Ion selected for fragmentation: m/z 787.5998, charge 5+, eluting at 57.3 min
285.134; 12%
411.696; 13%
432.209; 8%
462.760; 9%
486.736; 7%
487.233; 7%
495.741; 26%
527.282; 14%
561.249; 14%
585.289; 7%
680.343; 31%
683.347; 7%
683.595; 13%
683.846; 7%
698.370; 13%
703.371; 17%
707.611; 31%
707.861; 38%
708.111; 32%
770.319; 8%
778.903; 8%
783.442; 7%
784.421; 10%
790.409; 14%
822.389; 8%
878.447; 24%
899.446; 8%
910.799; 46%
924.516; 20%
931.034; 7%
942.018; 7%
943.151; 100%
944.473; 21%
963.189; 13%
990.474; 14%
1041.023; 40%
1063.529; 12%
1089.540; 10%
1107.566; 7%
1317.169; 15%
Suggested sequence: QQHQTQAVSVPPPGLESFSSLAKPRESTAGDGPSTVSR
How sure: 60%
Neutral mass: 3932.963 Da
Explained peaks:
411.70  b7^2+
495.74  b9-H2O^2+
703.37  y7
822.39  b7
878.45  y26^3+
910.80  y27^3+
943.15  y28^3+
990.47  b9-H2O
1089.54  b10-H2O
1107.57  b10
1317.17  y26^2+

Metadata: Origin (species): Mus musculus. Experimental condition: strain: NRAS-mutated mouse melanoma cells; material: cultured melanoma cells; medium: HAM F-12 with 10% fetal bovine serum; extract: anti-ARAF immunoprecipitation, on-bead tryptic digest. The digest was prepared with trypsin. Precursors were fragmented using HCD; instrument: Q Exactive HF-X.